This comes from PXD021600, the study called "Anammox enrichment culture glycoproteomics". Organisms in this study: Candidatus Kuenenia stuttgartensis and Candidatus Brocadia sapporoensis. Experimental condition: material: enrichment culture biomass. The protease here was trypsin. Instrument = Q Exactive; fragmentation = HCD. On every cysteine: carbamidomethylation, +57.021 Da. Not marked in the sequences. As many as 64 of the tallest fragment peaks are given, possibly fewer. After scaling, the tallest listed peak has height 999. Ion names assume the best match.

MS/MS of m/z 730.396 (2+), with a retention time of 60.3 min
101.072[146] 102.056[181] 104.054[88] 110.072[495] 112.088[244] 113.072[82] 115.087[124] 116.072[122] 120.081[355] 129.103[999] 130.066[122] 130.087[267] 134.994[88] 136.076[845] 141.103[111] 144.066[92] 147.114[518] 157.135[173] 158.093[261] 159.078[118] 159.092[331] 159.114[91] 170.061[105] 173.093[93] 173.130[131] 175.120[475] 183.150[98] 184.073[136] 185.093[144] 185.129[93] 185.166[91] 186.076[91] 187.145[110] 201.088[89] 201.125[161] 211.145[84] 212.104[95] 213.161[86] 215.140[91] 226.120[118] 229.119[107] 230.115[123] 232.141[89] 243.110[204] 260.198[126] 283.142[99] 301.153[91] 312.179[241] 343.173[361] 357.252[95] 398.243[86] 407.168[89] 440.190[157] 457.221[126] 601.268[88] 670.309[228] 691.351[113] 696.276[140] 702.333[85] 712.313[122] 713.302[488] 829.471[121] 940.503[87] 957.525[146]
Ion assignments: imm Q (101.072), y(1)-H2O (129.103), y(1)-NH3 (130.087), y(1) (147.114), b(3)-H2O (184.073), y(2) (260.198), y(7) (829.471), y(8)-NH3 (940.503), y(8) (957.525)
First choice: GSGTTVQDVNQLLK
Confidence: very likely
PTMs: none | Chemical formula: C61H106N18O23 | Calculated monoisotopic mass: 1458.7678 Da | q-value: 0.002 | Protein: Signal recognition particle protein (Ffh, Q1Q248) | Taxon: Kuenenia stuttgartiensis | Order not shown by the fragments: G1-V6, D8-L12